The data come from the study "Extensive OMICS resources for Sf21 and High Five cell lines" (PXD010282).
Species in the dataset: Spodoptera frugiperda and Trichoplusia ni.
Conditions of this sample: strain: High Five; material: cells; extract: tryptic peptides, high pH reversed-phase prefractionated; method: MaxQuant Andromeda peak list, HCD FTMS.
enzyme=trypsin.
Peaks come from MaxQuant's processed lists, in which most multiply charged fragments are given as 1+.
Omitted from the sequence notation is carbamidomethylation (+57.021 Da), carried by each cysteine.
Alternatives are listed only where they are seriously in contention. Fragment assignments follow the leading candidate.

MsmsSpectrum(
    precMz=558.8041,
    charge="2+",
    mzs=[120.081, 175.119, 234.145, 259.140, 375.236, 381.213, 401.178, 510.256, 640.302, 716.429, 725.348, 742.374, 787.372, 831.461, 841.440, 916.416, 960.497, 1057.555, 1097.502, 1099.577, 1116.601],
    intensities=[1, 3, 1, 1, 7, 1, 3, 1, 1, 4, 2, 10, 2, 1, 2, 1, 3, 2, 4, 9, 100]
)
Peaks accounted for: 175.119 (y1), 375.236 (y3), 716.429 (y6), 831.461 (y7), 960.497 (y8), 401.178 (b3), 742.374 (b6), 841.440 (b7), 259.140 (y2-NH3), 725.348 (b6-NH3), 1116.601 (prec)
Top hit: REDLLDVTR, probability 99%
PTMs: none
Theoretical neutral mass: 1115.5935 Da
Precursor error: +0.1 ppm
Intensity explained: 85%
Cleavages seen: 6 of 8
Taxon: Trichoplusia ni
Measured neutral mass: 1115.594 Da
Stretches of unproven order: L4-D6